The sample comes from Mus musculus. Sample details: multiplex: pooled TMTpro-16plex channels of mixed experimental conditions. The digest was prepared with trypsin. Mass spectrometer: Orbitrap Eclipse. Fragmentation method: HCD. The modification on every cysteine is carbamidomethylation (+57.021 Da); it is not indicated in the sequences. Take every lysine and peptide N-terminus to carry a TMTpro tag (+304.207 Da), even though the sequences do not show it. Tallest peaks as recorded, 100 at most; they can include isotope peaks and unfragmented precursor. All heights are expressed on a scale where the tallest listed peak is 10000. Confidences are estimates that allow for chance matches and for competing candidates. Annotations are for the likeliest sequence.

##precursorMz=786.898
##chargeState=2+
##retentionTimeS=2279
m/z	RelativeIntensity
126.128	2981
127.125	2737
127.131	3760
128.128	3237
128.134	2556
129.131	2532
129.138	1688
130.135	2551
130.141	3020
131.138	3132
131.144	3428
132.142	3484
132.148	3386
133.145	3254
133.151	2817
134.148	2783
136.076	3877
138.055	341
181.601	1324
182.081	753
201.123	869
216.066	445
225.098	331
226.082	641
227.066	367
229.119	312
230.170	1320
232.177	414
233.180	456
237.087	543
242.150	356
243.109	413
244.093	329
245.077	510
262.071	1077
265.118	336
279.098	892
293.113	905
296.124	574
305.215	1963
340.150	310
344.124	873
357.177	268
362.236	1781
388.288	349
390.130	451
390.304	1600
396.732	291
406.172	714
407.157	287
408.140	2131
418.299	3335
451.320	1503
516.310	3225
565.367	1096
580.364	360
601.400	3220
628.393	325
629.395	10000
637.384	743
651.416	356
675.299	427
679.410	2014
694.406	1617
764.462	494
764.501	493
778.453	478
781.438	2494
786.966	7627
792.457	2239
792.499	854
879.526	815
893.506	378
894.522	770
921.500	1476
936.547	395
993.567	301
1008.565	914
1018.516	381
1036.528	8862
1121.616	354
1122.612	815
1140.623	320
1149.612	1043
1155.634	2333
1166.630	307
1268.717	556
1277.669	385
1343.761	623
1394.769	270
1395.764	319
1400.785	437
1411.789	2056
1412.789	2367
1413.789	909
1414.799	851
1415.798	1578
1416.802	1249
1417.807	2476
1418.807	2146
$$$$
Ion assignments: 182.081 = y1 +Y; 296.124 = y2 +N; 362.236 = b1 +G; 516.310 = b3 +PG; 629.395 = b4 +I; 792.457 = b5 +Y; 921.500 = b6 +E; 1036.528 = b7 +D; 1149.612 = b8 +L; 1277.669 = b9 +Q; 279.098 = y2-NH3; 406.172 = y3-H2O; 407.157 = y3-NH3; 1018.516 = b7-H2O; 601.400 = a4; 764.462 = a5; 893.506 = a6; 1121.616 = a8; 357.177 = internal DLQ; 390.130 = internal YED-H2O; 408.140 = internal YED; 675.299 = internal PGIYED; 136.076 = immonium Y; 305.215 = whole tag; 126.128 = reporter ion; 127.125 = reporter ion; 127.131 = reporter ion; 128.128 = reporter ion; 128.134 = reporter ion; 129.131 = reporter ion; 129.138 = reporter ion; 130.135 = reporter ion; 130.141 = reporter ion; 131.138 = reporter ion; 131.144 = reporter ion; 132.142 = reporter ion; 132.148 = reporter ion; 133.145 = reporter ion; 133.151 = reporter ion; 134.148 = reporter ion
Peptide candidates:
  GPGIYEDLQNY - secure, 99%
PTMs: only the fixed ones
Formula: C65[13C]7H106N14[15N]2O23
Intensity explained: 61%
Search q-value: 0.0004
Protein: Thioredoxin-related transmembrane protein 4 (Tmx4, Q8C0L0)
Taxon: Mus musculus
Precursor neutral mass: 1571.781 Da
Peptide ends: one end was not made by the enzyme
Order not fixed by the main ion series: P2-G3